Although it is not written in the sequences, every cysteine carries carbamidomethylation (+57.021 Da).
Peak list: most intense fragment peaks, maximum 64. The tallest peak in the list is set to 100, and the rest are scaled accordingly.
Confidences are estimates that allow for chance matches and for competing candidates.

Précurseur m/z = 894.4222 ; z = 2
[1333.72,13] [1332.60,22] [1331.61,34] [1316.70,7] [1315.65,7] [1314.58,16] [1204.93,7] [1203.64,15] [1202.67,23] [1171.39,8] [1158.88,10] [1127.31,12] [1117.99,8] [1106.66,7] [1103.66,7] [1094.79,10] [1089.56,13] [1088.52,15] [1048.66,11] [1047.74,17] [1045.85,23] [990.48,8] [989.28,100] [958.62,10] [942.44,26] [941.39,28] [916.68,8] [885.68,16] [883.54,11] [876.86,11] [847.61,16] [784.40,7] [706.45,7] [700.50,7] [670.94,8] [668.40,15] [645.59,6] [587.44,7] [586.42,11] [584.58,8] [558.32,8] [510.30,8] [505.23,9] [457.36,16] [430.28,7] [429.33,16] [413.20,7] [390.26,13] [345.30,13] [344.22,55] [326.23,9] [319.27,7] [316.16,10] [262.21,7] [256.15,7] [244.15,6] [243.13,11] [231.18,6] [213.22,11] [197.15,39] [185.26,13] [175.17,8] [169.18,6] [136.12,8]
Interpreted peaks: [(344.22, "b3"), (197.15, "b2"), (1331.61, "y11"), (941.39, "y8"), (1202.67, "y10"), (1332.60, "y11 isotope"), (885.68, "parent-H2O 2+"), (847.61, "b7"), (1314.58, "y11-NH3"), (457.36, "b4"), (429.33, "a4"), (1203.64, "y10 isotope"), (668.40, "y6"), (1088.52, "y9"), (1089.56, "y9 isotope"), (390.26, "y4"), (586.42, "b5"), (316.16, "a3"), (326.23, "b3-H2O"), (505.23, "y5"), (558.32, "a5"), (175.17, "y1"), (136.12, "imm. Y"), (1103.66, "b9-NH3"), (1315.65, "y11-NH3 isotope"), (262.21, "y2"), (700.50, "b6"), (319.27, "y3"), (169.18, "a2")]
Peptide: (+26.02)-LGFIENFSWYDAGSR, probability 90%
Theoretical neutral mass: 1786.8315 Da; Precursor error: -0.9 ppm; Share of listed intensity explained: 51%; Observed mass: 1786.830 Da

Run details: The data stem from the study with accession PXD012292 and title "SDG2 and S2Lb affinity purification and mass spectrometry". Source species: Arabidopsis thaliana. Digestion: trypsin. Spectrometer: Orbitrap Fusion. Expect fragment mass errors of up to 0.5 m/z.